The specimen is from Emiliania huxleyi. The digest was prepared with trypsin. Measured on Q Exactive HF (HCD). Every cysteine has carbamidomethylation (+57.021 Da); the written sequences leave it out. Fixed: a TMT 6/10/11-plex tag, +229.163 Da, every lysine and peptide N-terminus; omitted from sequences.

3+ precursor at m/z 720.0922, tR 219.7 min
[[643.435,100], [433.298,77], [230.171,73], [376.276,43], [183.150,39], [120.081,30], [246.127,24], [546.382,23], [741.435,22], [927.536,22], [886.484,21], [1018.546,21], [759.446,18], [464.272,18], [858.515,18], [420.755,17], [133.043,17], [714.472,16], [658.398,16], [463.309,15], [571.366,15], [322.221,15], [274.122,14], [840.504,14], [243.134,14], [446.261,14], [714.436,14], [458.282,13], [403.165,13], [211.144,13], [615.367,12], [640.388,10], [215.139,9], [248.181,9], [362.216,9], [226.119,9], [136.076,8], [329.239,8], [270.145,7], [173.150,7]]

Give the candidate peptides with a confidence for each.
VELSTVCIELAAPLGK
Assignment confidence: near certain

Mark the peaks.
133.043 immonium C(cam) | 183.150 int PL-CO | 211.144 int PL | 215.139 int EL-CO | 230.171 intact tag | 243.134 int EL | 246.127 int CI-CO | 274.122 int CI | 322.221 y4++ | 329.239 b1 | 376.276 y1 | 403.165 int CIE | 433.298 y2 | 458.282 b2 | 546.382 y3 | 571.366 b3 | 640.388 b4-H2O | 643.435 y4 | 658.398 b4 | 714.472 y5 | 741.435 b5-H2O | 759.446 b5 | 840.504 b6-H2O | 858.515 b6 | 1018.546 b7

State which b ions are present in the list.
b1, b2, b3, b4, b5, b6 and b7.

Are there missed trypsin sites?
The peptide contains none.

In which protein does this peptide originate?
Uncharacterized protein (EMIHUDRAFT_457790, R1CMY0), residues 322 to 337; number of other genes with the same peptide: 1.

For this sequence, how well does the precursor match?
We calculate m/z 720.0901, so the error is +2.9 ppm.